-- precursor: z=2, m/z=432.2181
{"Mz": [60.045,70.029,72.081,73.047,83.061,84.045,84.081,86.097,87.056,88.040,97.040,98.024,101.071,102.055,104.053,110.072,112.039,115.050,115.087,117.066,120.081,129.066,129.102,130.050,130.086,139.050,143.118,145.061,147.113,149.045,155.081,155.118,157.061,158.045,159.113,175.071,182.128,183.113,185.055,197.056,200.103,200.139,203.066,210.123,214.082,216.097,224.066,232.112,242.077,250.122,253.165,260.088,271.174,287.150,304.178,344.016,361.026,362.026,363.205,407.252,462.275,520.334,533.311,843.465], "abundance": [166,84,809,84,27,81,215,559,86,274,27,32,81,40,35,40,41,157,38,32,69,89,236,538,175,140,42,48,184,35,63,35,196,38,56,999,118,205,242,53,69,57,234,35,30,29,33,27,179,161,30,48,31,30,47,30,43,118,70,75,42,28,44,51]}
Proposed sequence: DSGAAVICK
Estimated probability: 99%
Calculated mass: 862.4219 Da; Mass error: -0.2 ppm; Matched intensity: 63%; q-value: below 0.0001; Source protein: DNA-directed RNA polymerase subunit beta (rpoB, A0A0B6AKT8); Position in protein: 669-677; Stretches of unproven order: D1-S2
Peak labels:
60.05,Imm-S
72.08,Imm-V
84.08,Imm-K-NH3
86.10,Imm-L/I
88.04,a(1)
101.07,internal-GA-CO
117.07,internal-SG-CO
129.07,internal-GA
129.10,y(1)-H2O
130.09,y(1)-NH3
145.06,internal-SG
147.11,y(1)
175.07,a(2)
185.06,b(2)-H2O
200.10,internal-GAA
203.07,b(2)
216.10,internal-SGA
232.11,y(2)-H2O
242.08,b(3)-H2O
250.12,y(2)
260.09,b(3)
363.21,y(3)
462.28,y(4)
533.31,y(5)

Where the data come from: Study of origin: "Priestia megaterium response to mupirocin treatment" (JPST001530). Sample organism: Priestia megaterium NBRC 15308 = ATCC 14581. Sample conditions: strain: NBRC 15308 (ATCC 14581). enzyme=trypsin. MS used: Q Exactive.